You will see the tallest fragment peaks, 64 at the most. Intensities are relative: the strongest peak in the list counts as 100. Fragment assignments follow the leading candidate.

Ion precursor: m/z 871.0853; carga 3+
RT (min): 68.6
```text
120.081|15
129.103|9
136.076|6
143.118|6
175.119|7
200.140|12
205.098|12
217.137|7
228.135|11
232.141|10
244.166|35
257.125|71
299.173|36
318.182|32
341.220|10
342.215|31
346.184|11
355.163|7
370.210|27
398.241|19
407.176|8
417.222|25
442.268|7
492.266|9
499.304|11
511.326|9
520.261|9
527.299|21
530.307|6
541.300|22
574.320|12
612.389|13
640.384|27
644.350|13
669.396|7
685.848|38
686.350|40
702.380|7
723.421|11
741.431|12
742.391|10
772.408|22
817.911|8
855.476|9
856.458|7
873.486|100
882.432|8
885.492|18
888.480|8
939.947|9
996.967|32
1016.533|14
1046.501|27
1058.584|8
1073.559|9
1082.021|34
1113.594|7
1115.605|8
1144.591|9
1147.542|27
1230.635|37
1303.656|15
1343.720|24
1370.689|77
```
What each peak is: 244.166 y2 | 541.300 y5 | 669.396 y6 | 1073.559 y9 | 1303.656 y11 | 817.911 y14(2+) | 882.432 y15(2+) | 939.947 y16(2+) | 996.967 y17(2+) | 1046.501 y18(2+) | 1082.021 y19(2+) | 1147.542 y20(2+) | 205.098 b2 | 318.182 b3 | 520.261 b5 | 129.103 y1-18 | 492.266 a5 | 120.081 imm(F)
Peptide call: FGIMAVNDESMITEFQEKPAEPK
Certainty: very strong, 99%
Other candidates: n/a
Modifications: none; Molecular formula: C115H179N27O38S2; Error: -0.2 ppm; Share of listed intensity explained: 26%; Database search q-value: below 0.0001; Precursor neutral mass: 2610.234 Da
Likely interfering peptide: AANLPEQMIQNIANGR, charge 2, m/z 870.45; its peaks: 175.119 y1 | 232.141 y2 | 257.125 b3 | 346.184 y3 | 370.210 b4 | 417.222 y4 | 530.307 y5 | 644.350 y6 | 772.408 y7 | 885.492 y8 | 1016.533 y9 | 1144.591 y10 | 1370.689 y12

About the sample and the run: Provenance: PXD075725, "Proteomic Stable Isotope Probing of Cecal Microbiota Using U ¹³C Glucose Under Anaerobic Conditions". Recorded for this sample: organism: mouse cecal microbiota; treatment: 100% U-13C glucose labelling; medium: deoxygenated M9 medium with 0.3 g/L sodium thioglycolate; setting: anaerobic incubation. Protein digestion was performed with trypsin. Fragmentation was carried out by HCD, with Orbitrap Fusion Lumos as the instrument.